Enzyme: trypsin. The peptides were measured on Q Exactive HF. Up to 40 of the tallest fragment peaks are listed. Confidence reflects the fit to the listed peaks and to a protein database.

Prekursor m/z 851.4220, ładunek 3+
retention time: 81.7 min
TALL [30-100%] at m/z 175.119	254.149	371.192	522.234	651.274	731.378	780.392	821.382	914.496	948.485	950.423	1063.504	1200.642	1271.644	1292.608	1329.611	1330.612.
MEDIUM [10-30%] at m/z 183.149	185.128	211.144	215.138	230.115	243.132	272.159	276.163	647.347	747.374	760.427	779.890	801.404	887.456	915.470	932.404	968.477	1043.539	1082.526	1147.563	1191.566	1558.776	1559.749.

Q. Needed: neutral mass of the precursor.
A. 2551.244 Da [(m/z − 1.00728) × 3].

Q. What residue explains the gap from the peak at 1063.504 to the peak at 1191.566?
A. The spacing comes out at 128.062. That corresponds to glutamine (Q), residue mass 128.059.

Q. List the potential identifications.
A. LEQLYLSENGLTQIEGLENC(cam)TK
Reliability: 99%

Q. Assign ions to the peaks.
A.
a2 215.138
internal-TQ 230.115
b2 243.132
internal-GLT-H2O 254.149
internal-GLT 272.159
b3 371.192
y4 522.234
b5 647.347
y5 651.274
b6 760.427
y7 821.382
y8-H2O 932.404
y8 950.423
y9 1063.504
y19-H2O²⁺ 1082.526
b10 1147.563
y10 1191.566
y11 1292.608
y14-NH3 1559.749